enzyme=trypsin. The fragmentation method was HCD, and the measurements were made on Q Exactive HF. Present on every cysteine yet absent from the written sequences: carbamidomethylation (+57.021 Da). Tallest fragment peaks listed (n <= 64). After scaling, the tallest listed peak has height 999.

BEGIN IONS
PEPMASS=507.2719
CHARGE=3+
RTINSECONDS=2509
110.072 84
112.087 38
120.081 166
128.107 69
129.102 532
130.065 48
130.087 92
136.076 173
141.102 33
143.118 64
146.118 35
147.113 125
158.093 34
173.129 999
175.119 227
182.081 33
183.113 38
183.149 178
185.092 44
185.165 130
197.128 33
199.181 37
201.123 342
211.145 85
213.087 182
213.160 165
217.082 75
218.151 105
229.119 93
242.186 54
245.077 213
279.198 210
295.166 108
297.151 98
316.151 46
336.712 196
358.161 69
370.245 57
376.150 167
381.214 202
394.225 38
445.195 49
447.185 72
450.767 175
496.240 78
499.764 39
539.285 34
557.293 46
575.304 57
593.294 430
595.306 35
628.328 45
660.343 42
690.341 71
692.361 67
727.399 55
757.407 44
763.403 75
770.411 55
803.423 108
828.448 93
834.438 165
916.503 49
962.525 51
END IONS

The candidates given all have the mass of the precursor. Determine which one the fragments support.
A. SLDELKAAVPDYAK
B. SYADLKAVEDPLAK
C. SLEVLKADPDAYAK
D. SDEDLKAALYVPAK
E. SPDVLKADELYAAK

A. Matching the b and y ions to the spectrum gives 16 for A, 2 for B, 5 for C, 2 for D and 3 for E.

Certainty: secure
Annotated peaks: y1 at 147.11, y2 at 218.15, y3 at 381.21, y4 at 496.24, y5 at 593.29, y5^2+ at 297.15, y6 at 692.36, y7 at 763.40, y8 at 834.44, y9 at 962.53, y12^2+ at 660.34, b2 at 201.12, b3 at 316.15, b4 at 445.20, b7 at 757.41, b8 at 828.45, y1-H2O at 129.10, y1-NH3 at 130.09, b2-H2O at 183.11, a2 at 173.13, int. PD-CO at 185.09, int. VP at 197.13, int. PD at 213.09, int. DE-CO at 217.08, int. LD at 229.12, int. LK at 242.19, int. DE at 245.08, int. LDE at 358.16, int. KAAV at 370.25, int. PDY at 376.15, int. PDYA at 447.19, immonium Y at 136.08